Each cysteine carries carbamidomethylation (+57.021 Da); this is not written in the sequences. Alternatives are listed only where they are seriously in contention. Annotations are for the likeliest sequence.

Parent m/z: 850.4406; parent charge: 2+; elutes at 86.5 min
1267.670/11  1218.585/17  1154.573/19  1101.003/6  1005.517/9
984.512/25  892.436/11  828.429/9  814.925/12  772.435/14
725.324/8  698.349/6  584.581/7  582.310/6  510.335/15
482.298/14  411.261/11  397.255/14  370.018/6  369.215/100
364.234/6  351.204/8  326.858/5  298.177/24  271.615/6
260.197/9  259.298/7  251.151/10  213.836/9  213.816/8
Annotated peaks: 260.197 = y2, 397.255 = y3, 510.335 = y4, 772.435 = y6, 984.512 = y8, 1218.585 = y10, 814.925 = y13^2+, 369.215 = b3, 482.298 = b4, 1267.670 = y11-CH4SO, 351.204 = b3-H2O, 698.349 = b6-H2O, 251.151 = internal-LH, 298.177 = internal-PK[Lactyl], 364.234 = internal-LHL, 411.261 = internal-PK[Lactyl]I, 725.324 = internal-PDFDLH
ID: APK[Lactyl]ISM[Oxidation]PDFDLHLK
Certainty: 90%
Runners-up: none in contention
Formula: C77H122N18O23S | Share of listed intensity explained: 74% | Precursor neutral mass: 1698.867 Da

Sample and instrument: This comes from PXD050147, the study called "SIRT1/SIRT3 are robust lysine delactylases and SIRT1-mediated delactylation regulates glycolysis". Organism of origin: Homo sapiens. Recorded for this sample: strain: HepG2; material: cells; health: hepatoblastoma; genotype: wild type; extract: lysine lactylation peptide enrichment (pan anti-Kla). Protein digestion was performed with trypsin. Spectra were recorded on Q Exactive HF using HCD fragmentation.